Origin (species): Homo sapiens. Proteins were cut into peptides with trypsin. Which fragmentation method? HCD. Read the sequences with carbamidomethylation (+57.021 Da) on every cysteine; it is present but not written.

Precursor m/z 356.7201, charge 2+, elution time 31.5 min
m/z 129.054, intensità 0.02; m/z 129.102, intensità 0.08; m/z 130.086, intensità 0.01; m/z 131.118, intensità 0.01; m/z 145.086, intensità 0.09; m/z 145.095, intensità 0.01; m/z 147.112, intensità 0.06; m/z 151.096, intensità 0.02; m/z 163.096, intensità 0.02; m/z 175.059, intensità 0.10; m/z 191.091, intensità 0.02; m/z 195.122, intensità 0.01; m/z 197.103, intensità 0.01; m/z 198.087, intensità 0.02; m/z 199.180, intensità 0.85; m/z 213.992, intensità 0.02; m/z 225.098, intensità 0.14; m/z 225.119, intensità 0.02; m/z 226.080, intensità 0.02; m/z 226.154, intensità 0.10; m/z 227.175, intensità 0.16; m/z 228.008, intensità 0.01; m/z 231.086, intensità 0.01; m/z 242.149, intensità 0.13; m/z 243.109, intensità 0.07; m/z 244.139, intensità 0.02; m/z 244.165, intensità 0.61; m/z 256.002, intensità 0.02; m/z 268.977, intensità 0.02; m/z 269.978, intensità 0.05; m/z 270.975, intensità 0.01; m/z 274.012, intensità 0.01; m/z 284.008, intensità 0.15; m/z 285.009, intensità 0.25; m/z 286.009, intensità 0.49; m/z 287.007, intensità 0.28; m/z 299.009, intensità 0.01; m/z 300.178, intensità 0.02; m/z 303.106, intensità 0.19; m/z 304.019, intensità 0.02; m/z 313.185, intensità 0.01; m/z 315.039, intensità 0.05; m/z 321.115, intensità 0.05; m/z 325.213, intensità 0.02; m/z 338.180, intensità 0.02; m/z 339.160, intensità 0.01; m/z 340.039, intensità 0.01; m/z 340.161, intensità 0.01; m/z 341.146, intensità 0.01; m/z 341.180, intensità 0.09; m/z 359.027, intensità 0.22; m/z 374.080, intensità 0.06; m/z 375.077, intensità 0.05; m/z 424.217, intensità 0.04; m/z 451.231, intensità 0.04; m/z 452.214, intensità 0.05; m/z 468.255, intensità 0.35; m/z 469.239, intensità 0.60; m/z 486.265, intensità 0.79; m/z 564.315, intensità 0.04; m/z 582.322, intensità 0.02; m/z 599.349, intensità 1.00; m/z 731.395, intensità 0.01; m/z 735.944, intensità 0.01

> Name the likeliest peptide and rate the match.
LLQNPK
Probability: 90%

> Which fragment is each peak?
599.349 is y5, 199.180 is a2, 486.265 is y4, 244.165 is y2, 469.239 is y4-NH3, 468.255 is y4-H2O, 227.175 is b2, 242.149 is int LQ, 226.154 is y2-H2O, 341.180 is y3-NH3, 129.102 is y1-H2O, 243.109 is int QN, 147.112 is y1, 582.322 is y5-NH3, 300.178 is y5++, 340.161 is int QNP, 130.086 is y1-NH3